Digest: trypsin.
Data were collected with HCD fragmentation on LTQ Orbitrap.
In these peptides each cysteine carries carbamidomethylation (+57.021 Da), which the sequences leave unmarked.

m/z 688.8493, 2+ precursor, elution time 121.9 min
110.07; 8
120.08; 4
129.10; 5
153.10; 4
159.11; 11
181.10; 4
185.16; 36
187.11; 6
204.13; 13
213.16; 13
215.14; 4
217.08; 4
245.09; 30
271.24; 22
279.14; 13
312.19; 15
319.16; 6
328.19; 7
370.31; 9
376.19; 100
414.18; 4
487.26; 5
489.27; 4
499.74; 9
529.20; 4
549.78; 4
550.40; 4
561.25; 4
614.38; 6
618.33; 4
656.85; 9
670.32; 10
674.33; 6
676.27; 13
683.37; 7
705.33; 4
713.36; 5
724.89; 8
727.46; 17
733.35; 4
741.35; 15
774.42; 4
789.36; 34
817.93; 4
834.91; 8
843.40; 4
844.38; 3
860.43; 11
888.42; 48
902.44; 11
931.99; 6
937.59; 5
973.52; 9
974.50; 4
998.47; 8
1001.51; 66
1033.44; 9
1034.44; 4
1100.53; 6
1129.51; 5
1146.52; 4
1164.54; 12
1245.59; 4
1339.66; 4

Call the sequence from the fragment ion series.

For precursor m/z 688.8493 and charge 2+: neutral mass 1375.684 Da.

The y series is read from the C-terminus and starts from water plus a proton (19.018):
y2 279.14: +260.12 = a gap that may be L/I + M(+15.99), or P + Y (this step gives no order)
y3 376.19: +97.05 = P
y4 489.27: +113.08 = L/I
y(n) 902.44: +413.17 = a gap (residues unknown)
y(n) 1164.54: +262.10 = a gap that may be D + F, or M + M (this step gives no order)
Beyond the last y ion, up to the whole peptide (MH+): 212.15 = a gap that may be L/I + V (this step gives no order)

b ladder as read from the N-terminus, with a proton (1.007) as the base:
b2 213.16: +212.15 = a gap that may be L/I + V (this step gives no order)
b3 328.19: +115.03 = D
b(n) 741.35: +413.16 = a gap (residues unknown)
b(n) 888.42: +147.07 = F
b(n) 1001.51: +113.09 = L/I
b(n) 1245.59: +244.08 = a gap that may be D + E, or M(+15.99) + P (this step gives no order)
MH+ less water exceeds the last b ion by 113.09, corresponding to L/I

Given the precursor mass, the b ion at 328.19 and the y ion at 902.44 break bonds that are 147.07 apart: F
Given the precursor mass, the b ion at 741.35 and the y ion at 902.44 break bonds that are 266.09 apart: a gap that may be E + H (this step gives no order)
Given the precursor mass, the b ion at 1245.59 and the y ion at 279.14 break bonds that are 147.03 apart: M(+15.99)

These singly charged ions give only part of the sequence: [gap 212.15]DF[gap 266.09]FLPM(ox)L. L = Leu or Ile.

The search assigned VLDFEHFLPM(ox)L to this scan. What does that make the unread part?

VL accounts for the 212.15 gap (calc. 212.152).
EH accounts for the 266.09 gap (calc. 266.102).
Peptide mass: 1375.685 Da (calculated).

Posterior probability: 0.99
Ions assigned:
  110.07 imm(H)
  120.08 imm(F)
  185.16 a2
  213.16 b2
  215.14 y2-CH4SO
  245.09 int(PM(ox))
  279.14 y2
  312.19 y3-CH4SO
  328.19 b3
  376.19 y3
  414.18 int(FEH)
  489.27 y4
  529.20 int(DFEH)
  549.78 b9^2
  561.25 int(FEHF)
  656.85 precursor-CH4SO^2
  713.36 a6
  741.35 b6
  860.43 a7
  888.42 b7
  902.44 y7
  973.52 a8
  1001.51 b8
  1100.53 y9-CH4SO
  1146.52 y9-H2O
  1164.54 y9
  1245.59 b10